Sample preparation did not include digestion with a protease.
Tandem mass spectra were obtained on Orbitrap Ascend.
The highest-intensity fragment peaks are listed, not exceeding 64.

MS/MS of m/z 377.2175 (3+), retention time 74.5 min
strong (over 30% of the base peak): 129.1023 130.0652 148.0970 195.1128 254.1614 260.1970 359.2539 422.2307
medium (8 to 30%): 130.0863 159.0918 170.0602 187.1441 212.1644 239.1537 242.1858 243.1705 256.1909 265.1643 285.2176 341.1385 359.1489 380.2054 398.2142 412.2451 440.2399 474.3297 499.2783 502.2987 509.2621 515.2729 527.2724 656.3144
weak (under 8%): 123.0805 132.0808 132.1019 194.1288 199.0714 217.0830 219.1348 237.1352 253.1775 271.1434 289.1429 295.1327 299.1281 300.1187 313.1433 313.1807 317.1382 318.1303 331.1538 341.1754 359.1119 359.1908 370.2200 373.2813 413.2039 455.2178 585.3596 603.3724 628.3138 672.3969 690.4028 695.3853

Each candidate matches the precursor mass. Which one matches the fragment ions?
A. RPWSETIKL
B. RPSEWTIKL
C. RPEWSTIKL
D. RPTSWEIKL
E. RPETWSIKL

Answer A: RPWSETIKL.

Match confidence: 99%
Peak labels: 132.1019 (y1) | 159.0918 (imm W) | 187.1441 (y3²⁺) | 199.0714 (int. SE-H2O) | 217.0830 (int. SE) | 237.1352 (b2-NH3) | 242.1858 (y2-H2O) | 243.1705 (y2-NH3) | 254.1614 (b2) | 260.1970 (y2) | 300.1187 (int. SET-H2O) | 318.1303 (int. SET) | 373.2813 (y3) | 412.2451 (a3) | 422.2307 (b3-H2O) | 440.2399 (b3) | 474.3297 (y4) | 499.2783 (a4) | 509.2621 (b4-H2O) | 527.2724 (b4) | 585.3596 (y5-H2O) | 603.3724 (y5) | 656.3144 (b5) | 672.3969 (y6-H2O) | 690.4028 (y6)